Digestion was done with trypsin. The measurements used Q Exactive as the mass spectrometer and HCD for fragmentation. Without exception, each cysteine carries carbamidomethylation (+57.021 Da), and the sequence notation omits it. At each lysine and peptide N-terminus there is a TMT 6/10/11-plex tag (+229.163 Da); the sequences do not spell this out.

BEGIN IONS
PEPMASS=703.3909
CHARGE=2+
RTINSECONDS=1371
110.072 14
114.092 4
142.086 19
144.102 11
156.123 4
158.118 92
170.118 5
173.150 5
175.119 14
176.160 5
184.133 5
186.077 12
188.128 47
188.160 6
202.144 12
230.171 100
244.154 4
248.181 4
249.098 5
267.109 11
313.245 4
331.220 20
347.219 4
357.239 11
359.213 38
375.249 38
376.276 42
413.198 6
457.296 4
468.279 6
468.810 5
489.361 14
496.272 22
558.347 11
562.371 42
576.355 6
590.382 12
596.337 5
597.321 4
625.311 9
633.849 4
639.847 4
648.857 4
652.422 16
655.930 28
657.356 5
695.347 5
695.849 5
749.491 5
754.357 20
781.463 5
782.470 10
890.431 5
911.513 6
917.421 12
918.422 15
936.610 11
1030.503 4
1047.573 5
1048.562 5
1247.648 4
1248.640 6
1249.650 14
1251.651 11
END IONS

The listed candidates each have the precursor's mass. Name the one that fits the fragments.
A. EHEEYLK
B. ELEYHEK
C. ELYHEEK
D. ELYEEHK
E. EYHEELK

Answer: A, EHEEYLK. Count the b and y ions that match: 11 for A, 4 for B, 4 for C, 4 for D and 6 for E.

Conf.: 0.99
Assigned peaks: 376.276: y1 | 489.361: y2 | 652.422: y3 | 781.463: y4 | 1047.573: y6 | 359.213: b1 | 496.272: b2 | 625.311: b3 | 754.357: b4 | 917.421: b5 | 1030.503: b6 | 331.220: a1 | 468.279: a2 | 597.321: a3 | 110.072: H immonium | 230.171: tag ion